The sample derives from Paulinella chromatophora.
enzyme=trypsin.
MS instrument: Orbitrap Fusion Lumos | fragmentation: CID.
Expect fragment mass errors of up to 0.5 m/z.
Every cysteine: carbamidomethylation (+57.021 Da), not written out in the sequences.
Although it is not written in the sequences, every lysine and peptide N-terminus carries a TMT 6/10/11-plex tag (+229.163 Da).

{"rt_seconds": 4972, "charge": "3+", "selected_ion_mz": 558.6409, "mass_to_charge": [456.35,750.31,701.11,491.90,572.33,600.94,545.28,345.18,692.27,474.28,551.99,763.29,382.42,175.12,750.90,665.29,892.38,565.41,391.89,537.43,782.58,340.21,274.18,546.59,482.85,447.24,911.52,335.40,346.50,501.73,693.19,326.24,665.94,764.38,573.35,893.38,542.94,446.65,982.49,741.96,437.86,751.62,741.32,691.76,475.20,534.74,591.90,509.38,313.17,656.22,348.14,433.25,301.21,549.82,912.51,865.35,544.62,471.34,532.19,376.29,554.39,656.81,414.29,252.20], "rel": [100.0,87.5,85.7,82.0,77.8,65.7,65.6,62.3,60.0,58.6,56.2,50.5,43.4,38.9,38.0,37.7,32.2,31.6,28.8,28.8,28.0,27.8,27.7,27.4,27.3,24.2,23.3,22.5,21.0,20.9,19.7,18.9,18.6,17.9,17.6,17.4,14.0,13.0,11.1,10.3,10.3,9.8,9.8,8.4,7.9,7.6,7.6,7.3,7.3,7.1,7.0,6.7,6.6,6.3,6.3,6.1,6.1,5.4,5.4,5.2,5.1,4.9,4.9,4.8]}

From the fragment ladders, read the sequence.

Precursor: m/z 558.6409; charge: 3+; neutral mass: 1672.901 Da.

Beginning at water plus a proton (19.018), read the y ions from the C-terminus:
y1 175.12: +156.10 = R
y2 274.18: +99.06 = V
y3 345.18: +71.00 = A
y4 474.28: +129.10 = E
y5 545.28: +71.00 = A
y6 692.27: +146.99 = perhaps F, or M(+15.99)
y7 763.29: +71.02 = A
y8 892.38: +129.09 = E
From the end of the y ladder to the whole peptide (MH+): 781.53 = an unread stretch

b series, reading in from the N-terminus, initial value a proton (1.007):
b1 301.21: +300.20 = A with the terminal +229.16
b2 414.29: +113.08 = L/I
b3 471.34: +57.05 = G
b4 572.33: +100.99 = T
b6 782.58: +210.25 = maybe L/I + P; order not shown
b7 911.52: +128.94 = E
b8 982.49: +70.97 = A

That gives ALGT[gap 210.25]EA[gap 146.99]AEAVR; these steps do not settle the rest. Leu and Ile weigh the same, so both are written L.

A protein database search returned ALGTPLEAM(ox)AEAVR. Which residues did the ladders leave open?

The gap of 210.25 is PL, calculated 210.137.
The gap of 146.99 is M(ox), calculated 147.035.
Total: 1672.902 Da calculated, 1672.901 Da from the precursor.

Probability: 99%
What each peak is:
mz,ion
456.35,b7++
750.31,b13++
701.11,b12++
491.90,b8++
572.33,b4
600.94,b10++
545.28,y5
345.18,y3
692.27,y6
474.28,y4
551.99,y10++
763.29,y7
382.42,y7++
175.12,y1
665.29,b11++
892.38,y8
565.41,b9++
391.89,b6++
782.58,b6
274.18,y2
482.85,b8-H2O++
911.52,b7
335.40,b5++
693.19,y6 M+1
764.38,y7 M+1
573.35,b4 M+1
893.38,y8 M+1
542.94,y10-H2O++
446.65,y8++
982.49,b8
437.86,y8-H2O++
475.20,y4 M+1
591.90,b10-H2O++
656.22,b11-H2O++
301.21,b1
912.51,b7 M+1
471.34,b3
554.39,b4-H2O
414.29,b2